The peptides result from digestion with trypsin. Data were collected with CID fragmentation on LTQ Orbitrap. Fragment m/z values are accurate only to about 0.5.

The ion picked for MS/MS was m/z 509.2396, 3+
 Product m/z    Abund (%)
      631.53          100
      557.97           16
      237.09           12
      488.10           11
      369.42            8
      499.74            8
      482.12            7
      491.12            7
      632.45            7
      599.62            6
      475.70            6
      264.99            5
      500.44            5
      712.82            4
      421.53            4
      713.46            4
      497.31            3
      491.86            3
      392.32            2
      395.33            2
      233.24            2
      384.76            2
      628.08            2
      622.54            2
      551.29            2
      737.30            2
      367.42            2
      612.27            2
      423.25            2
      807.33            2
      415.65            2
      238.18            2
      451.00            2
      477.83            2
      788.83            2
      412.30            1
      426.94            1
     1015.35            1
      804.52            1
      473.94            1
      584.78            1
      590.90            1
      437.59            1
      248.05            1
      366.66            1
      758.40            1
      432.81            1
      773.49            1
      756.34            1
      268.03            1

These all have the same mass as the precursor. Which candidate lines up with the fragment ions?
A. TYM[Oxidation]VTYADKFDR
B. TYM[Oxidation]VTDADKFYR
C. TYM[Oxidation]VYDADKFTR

Answer: C
For the b and y ions, the match counts are 8 for A, 7 for B and 12 for C.

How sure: 0.99
Marked peaks:
  369.42 y6++
  557.97 y9++
  631.53 y10++
  712.82 y11++
  475.70 y11+++
  264.99 b2
  395.33 b6++
  488.10 b8++
  237.09 a2